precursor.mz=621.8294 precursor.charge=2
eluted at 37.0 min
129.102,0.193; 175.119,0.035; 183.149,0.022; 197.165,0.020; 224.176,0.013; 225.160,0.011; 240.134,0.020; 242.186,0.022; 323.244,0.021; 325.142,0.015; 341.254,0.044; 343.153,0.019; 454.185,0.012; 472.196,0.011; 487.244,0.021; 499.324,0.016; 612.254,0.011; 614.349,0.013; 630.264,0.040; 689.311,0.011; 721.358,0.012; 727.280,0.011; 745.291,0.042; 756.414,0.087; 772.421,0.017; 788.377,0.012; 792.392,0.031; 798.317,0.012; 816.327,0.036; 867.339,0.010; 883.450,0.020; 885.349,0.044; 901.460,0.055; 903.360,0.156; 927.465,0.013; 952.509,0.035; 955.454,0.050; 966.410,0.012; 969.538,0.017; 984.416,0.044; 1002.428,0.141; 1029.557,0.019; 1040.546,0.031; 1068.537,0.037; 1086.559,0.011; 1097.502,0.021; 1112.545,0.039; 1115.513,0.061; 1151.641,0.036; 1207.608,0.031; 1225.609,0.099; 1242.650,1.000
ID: LC(+57.02)GRPHAYIR (very likely)
Mods: carbamidomethylation on C2; Elemental formula: C54H87N19O13S; Theoretical neutral mass: 1241.6451 Da; Mass error: -0.7 ppm; Intensity explained: 50%; Bonds covered: 6 of 9; Measured neutral mass: 1241.644 Da; Order not shown by the fragments: L1-C2, G3-R4, P5-H6
Peak assignments:
175.119	y1+
487.244	b4+
721.358	b6+
756.414	y6+
792.392	b7+
927.465	a8+
952.509	y8-NH3+
955.454	b8+
969.538	y8+
1040.546	a9+
1068.537	b9+
1112.545	y9-NH3+
1242.650	precursor+

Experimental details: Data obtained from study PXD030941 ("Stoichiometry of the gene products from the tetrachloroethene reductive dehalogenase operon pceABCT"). Cell-free extracts and soluble and membrane fractions from cultures grown on H2 with tetrachloroethene were analysed by discovery shotgun proteomics. These runs guided peptide selection for a targeted, heavy-peptide quantification. Peptides were produced with trypsin as the protease. Tandem mass spectra were obtained on Orbitrap Exploris 480.